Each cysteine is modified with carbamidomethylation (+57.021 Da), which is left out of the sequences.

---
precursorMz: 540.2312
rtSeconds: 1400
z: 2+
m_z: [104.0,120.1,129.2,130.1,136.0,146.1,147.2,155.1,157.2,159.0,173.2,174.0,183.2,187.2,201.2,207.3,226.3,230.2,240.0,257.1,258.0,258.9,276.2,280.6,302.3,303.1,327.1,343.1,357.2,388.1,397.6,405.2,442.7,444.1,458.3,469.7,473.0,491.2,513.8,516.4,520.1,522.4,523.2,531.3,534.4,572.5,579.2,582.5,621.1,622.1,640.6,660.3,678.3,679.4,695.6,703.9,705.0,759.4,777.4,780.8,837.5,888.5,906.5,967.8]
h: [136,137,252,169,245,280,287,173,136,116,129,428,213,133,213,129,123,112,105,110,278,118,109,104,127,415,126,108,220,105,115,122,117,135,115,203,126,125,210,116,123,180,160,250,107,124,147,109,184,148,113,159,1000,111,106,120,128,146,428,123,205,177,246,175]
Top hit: (+42.01)-MEVGSEEEK [very strong]
Calculated monoisotopic mass: 1078.4489 Da | Precursor error: -0.9 ppm | Bond coverage: 7 of 8 | Species: Homo sapiens | Observed mass: 1078.448 Da | Stretches of unproven order: G4-S5
Identified fragments: 104.0 [imm. M], 146.1 [a1], 147.2 [y1], 174.0 [b1], 276.2 [y2], 303.1 [b2], 405.2 [y3], 531.3 [parent-H2O++], 534.4 [y4], 660.3 [y6-H2O], 678.3 [y6], 679.4 [y6 isotope], 777.4 [y7], 888.5 [y8-H2O], 906.5 [y8]

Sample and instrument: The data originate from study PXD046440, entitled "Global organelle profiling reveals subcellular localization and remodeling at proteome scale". The study covers Homo sapiens and Human coronavirus OC43. Sample details: strain: HEK293; material: cells. Proteins were digested with trypsin. Setup: Orbitrap Fusion Lumos, HCD. Fragment m/z values are accurate only to about 0.5.